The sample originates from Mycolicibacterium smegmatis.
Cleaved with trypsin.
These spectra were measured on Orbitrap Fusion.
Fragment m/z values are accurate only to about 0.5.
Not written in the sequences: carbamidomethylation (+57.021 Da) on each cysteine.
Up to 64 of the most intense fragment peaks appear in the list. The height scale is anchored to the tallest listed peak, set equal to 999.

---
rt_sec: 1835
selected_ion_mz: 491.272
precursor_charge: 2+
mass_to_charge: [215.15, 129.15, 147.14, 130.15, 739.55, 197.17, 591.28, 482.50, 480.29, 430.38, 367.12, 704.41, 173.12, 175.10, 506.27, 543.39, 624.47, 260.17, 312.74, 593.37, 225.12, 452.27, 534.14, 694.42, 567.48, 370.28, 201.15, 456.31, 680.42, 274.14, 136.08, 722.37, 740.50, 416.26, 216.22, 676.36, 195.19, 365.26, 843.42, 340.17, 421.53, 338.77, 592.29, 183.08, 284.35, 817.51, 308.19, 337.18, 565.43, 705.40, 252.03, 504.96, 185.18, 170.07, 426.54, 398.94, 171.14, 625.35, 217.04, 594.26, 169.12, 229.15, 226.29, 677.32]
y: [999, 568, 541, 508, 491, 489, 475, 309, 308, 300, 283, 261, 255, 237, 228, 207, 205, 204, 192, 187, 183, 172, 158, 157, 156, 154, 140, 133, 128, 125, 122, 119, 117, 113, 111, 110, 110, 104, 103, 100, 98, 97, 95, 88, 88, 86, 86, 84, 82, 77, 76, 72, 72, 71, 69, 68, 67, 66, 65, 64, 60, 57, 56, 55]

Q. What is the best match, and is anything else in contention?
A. EIDGHGLLK, 99%

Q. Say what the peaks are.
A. 129.15 [y1-H2O], 147.14 [y1], 215.15 [a2], 225.12 [b2-H2O], 260.17 [y2], 284.35 [y5^2], 312.74 [y6^2], 340.17 [b3-H2O], 370.28 [y7^2], 430.38 [y4], 482.50 [precursor-H2O^2], 567.48 [y5], 591.28 [b6-H2O], 592.29 [b6-H2O isotope], 624.47 [y6], 625.35 [y6 isotope], 694.42 [a7], 704.41 [b7-H2O], 722.37 [b7], 739.55 [y7], 740.50 [y7 isotope], 817.51 [b8-H2O]

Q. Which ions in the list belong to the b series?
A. b7.

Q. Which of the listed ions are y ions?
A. y1, y2, y4, y5, y6 and y7.

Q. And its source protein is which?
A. Short-chain dehydrogenase/reductase SDR (MSMEI_5851, I7GFZ0), residues 9 to 17.

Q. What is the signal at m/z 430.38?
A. Peak at m/z 430.38, assigned y4: the last 4 residues (GLLK), charge 1+.